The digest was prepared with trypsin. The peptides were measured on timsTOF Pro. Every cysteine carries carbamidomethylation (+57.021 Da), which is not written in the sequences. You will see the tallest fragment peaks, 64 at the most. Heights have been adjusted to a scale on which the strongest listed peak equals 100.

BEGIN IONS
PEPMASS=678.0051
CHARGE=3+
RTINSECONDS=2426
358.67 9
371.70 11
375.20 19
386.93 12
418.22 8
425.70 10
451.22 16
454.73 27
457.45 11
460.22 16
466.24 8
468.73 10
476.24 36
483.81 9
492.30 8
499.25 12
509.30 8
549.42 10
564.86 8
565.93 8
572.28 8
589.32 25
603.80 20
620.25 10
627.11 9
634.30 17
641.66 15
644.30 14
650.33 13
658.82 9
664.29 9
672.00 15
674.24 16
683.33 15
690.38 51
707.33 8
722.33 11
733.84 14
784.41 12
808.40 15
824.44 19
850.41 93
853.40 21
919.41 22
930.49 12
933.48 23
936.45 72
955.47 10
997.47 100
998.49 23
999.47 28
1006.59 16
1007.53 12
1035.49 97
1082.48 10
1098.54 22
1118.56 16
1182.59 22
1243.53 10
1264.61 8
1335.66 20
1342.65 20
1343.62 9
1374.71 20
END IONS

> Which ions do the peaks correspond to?
ion	m/z
y3 +NNK	375.20
y4 +T	476.24
y5 +L	589.32
y6 +T	690.38
y7 +C	850.41
y7 2+	425.70
y8 +F	997.47
y8 2+	499.25
b4	466.24
b6 +PS	650.33
b8 +TG	808.40
b9 +Q	936.45
b9 2+	468.73
b11 +VF	1182.59
b12 +C	1342.65
b13 2+ +T	722.33
y10-H2O 2+	603.80
y11-NH3	1264.61
y12-NH3 2+	683.33
b9-NH3	919.41
b9-NH3 2+	460.22
prec-H2O 3+	672.00

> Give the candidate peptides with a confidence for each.
  ITHNPSTGQVFCTLTNNK, near certain, 99%

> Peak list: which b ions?
b4, b6, b8, b9, b11, b12 and b13.